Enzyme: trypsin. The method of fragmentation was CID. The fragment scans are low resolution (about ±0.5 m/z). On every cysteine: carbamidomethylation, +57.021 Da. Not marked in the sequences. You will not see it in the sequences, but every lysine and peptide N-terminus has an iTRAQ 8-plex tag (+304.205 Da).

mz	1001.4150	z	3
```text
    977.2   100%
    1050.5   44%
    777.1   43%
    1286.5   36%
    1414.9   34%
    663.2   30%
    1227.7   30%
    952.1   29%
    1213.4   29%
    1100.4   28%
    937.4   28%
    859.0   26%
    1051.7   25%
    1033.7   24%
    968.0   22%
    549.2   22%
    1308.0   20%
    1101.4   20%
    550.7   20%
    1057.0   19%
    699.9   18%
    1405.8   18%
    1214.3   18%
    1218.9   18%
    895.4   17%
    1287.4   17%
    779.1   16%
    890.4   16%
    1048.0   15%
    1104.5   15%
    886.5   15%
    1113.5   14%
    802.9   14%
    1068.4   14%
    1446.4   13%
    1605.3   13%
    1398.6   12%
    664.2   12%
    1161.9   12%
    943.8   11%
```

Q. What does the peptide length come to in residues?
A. Number of residues: 22.

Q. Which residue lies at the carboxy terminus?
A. R, arginine.

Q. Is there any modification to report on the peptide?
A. No modification to report.

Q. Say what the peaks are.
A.
y(4)	549.2
y(5)	663.2
y(6)	777.1
y(7)	890.4
y(8)	1050.5
y(9)	1213.4
y(11)	1398.6
y(11)(2+)	699.9
y(13)(2+)	779.1
y(14)(2+)	859.0
y(16)(2+)	952.1
y(17)(2+)	1033.7
b(5)	937.4
b(6)	1100.4
b(8)	1286.5
b(9)	1446.4
b(11)(2+)	802.9
b(13)(2+)	895.4
b(14)(2+)	977.2
b(15)(2+)	1057.0
b(16)(2+)	1113.5
b(18)(2+)	1227.7
b(21)(2+)	1414.9
b(13)-18(2+)	886.5
b(14)-18(2+)	968.0
b(15)-18(2+)	1048.0
b(16)-18(2+)	1104.5
y(5) M+1	664.2
b(6) M+1	1101.4
y(9) M+1	1214.3
b(8) M+1	1287.4

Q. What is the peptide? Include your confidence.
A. PCCSQYGECGTGQYCLNNCDVR, probability 99%

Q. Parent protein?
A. Congo red hypersensitive protein 2 (UTR2, P32623), residues 38 to 59.

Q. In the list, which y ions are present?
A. y4, y5, y6, y7, y8, y9, y11, y13, y14, y16 and y17.

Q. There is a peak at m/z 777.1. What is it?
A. The peak at m/z 777.1 is the ion y(6), which here means the last 6 residues (NNCDVR), charge 1+.

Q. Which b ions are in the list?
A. b5, b6, b8, b9, b11, b13, b14, b15, b16, b18 and b21.